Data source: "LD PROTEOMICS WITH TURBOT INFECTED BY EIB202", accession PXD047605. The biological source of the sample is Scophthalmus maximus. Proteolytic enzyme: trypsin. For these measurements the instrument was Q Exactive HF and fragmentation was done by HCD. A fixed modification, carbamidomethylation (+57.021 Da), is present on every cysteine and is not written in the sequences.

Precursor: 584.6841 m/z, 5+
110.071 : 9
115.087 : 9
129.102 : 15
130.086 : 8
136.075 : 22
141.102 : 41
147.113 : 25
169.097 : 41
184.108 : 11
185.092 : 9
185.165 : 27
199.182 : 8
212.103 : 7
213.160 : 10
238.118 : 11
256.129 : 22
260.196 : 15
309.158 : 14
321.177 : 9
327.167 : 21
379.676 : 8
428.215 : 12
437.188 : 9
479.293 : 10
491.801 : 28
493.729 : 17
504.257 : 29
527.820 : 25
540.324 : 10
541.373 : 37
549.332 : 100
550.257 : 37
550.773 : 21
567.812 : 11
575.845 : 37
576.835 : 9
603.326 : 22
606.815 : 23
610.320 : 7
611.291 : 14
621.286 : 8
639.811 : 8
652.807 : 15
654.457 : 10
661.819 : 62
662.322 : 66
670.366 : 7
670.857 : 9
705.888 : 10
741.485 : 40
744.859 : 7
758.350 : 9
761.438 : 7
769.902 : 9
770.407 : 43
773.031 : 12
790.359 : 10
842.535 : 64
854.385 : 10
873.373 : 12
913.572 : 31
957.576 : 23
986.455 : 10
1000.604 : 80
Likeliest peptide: RFEAVYGNHFTPCQLLLDHANDSSK
Posterior probability: 0.99
Modifications: only the fixed ones
Intensity explained: 31%
Bond coverage: 12 of 24
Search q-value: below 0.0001
Residues whose order the peaks leave open: R1-A4, Y6-F10, P12-C13, A20-D22
Identified fragments:
110.071 : 9 (H immonium)
115.087 : 9 (unknown)
129.102 : 15 (y1-H2O)
130.086 : 8 (y1-NH3)
136.075 : 22 (Y immonium)
141.102 : 41 (unknown)
147.113 : 25 (y1)
169.097 : 41 (unknown)
184.108 : 11 (unknown)
185.092 : 9 (unknown)
185.165 : 27 (unknown)
199.182 : 8 (unknown)
212.103 : 7 (unknown)
213.160 : 10 (unknown)
238.118 : 11 (unknown)
256.129 : 22 (unknown)
260.196 : 15 (unknown)
309.158 : 14 (unknown)
321.177 : 9 (y3)
327.167 : 21 (unknown)
379.676 : 8 (y7^2)
428.215 : 12 (unknown)
437.188 : 9 (y8^2)
479.293 : 10 (unknown)
491.801 : 28 (unknown)
493.729 : 17 (y9^2)
504.257 : 29 (b4)
527.820 : 25 (unknown)
540.324 : 10 (unknown)
541.373 : 37 (unknown)
549.332 : 100 (unknown)
550.257 : 37 (unknown)
550.773 : 21 (unknown)
567.812 : 11 (unknown)
575.845 : 37 (unknown)
576.835 : 9 (unknown)
603.326 : 22 (b5)
606.815 : 23 (y11^2)
610.320 : 7 (unknown)
611.291 : 14 (b10^2)
621.286 : 8 (y6)
639.811 : 8 (unknown)
652.807 : 15 (b11-H2O^2)
654.457 : 10 (unknown)
661.819 : 62 (b11^2)
662.322 : 66 (y12-NH3^2)
670.366 : 7 (unknown)
670.857 : 9 (unknown)
705.888 : 10 (unknown)
741.485 : 40 (unknown)
744.859 : 7 (unknown)
758.350 : 9 (y7)
761.438 : 7 (unknown)
769.902 : 9 (unknown)
770.407 : 43 (unknown)
773.031 : 12 (y20^3)
790.359 : 10 (b13^2)
842.535 : 64 (unknown)
854.385 : 10 (b14^2)
873.373 : 12 (y8)
913.572 : 31 (unknown)
957.576 : 23 (unknown)
986.455 : 10 (y9)
1000.604 : 80 (unknown)
Probable second peptide in the scan: APSATSIPAILK [z=2] - 169.097 (b2); 256.129 (b3); 260.196 (y2); 327.167 (b4); 428.215 (b5); 541.373 (y5); 654.457 (y6); 741.485 (y7); 842.535 (y8); 913.572 (y9); 1000.604 (y10)